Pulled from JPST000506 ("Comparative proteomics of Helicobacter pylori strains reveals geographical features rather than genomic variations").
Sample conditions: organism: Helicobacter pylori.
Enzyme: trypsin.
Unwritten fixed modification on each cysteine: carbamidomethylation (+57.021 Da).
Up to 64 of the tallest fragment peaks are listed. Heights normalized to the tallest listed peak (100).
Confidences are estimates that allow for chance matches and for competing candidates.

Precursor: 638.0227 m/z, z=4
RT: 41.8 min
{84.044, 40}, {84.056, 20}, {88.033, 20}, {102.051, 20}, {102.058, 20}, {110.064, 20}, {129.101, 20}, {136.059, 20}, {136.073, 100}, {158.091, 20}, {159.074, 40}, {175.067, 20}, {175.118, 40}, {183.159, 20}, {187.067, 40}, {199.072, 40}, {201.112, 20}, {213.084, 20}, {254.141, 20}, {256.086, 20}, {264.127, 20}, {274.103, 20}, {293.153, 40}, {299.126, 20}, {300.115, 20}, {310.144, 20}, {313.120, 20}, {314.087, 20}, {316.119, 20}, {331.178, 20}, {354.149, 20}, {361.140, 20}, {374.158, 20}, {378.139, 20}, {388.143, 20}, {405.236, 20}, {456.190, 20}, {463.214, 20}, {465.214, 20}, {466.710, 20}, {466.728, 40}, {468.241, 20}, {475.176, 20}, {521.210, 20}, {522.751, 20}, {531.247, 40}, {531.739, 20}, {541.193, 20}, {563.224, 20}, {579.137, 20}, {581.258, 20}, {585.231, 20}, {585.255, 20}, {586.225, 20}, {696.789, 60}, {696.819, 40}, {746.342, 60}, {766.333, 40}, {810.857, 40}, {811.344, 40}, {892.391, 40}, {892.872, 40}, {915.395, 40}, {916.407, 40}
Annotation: 175.118 (y1) | 466.728 (y7^2) | 531.247 (y8^2) | 696.789 (y11^2) | 810.857 (y13^2) | 892.391 (y14^2) | 274.103 (b3) | 388.143 (b4) | 475.176 (b5) | 158.091 (y1-17) | 915.395 (y7-17) | 585.231 (b6-18) | 159.074 (a2) | 84.044 (E-18 immonium) | 136.073 (Y immonium)
Putative IDs:
- DASNSQYYEVDSEEGEWNRDR (0.90)
Chemical formula: C105H149N31O44; Precursor error: +9.5 ppm; Explained intensity: 33%; Bond coverage: 9 of 20; Measured neutral mass: 2548.062 Da; Order not shown by the fragments: D1-S3, Q6-Y7, E9-V10, D11-E13, G15-D20